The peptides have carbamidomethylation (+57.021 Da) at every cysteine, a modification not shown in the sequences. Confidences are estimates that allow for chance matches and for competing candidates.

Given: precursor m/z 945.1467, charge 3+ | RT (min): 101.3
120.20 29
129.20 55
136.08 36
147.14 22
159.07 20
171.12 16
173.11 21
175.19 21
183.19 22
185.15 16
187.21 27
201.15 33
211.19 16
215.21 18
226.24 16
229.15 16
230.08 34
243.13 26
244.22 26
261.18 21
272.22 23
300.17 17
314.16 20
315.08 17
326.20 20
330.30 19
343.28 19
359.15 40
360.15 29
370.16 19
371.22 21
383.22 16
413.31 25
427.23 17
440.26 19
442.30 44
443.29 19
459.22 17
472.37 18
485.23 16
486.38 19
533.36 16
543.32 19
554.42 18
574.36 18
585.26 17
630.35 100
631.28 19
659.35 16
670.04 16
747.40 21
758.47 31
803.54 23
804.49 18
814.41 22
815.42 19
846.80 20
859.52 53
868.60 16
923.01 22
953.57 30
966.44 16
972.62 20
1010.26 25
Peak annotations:
m/z 175.19: y1 +R
m/z 272.22: y2 +P
m/z 533.36: y4 +FN
m/z 630.35: y5 +P
m/z 758.47: y6 +K
m/z 859.52: y7 +T
m/z 972.62: y8 +I
m/z 747.40: y13^2+
m/z 953.57: y17^2+
m/z 1010.26: y18^2+ +L
m/z 459.22: b4
m/z 230.08: b4^2+
m/z 868.60: y15^2+ or y23^3+
m/z 120.20: immonium F
m/z 136.08: immonium Y
m/z 631.28: y5 M+1
Candidate: DN[+0.9840]EVDKILGLEIGADDYITKPFNPR
P(correct): 45%
Runners-up: none in contention

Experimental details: The protease here was trypsin. Data acquired on Orbitrap Fusion Lumos. Fragments were measured at unit resolution, so match them within 0.5 m/z.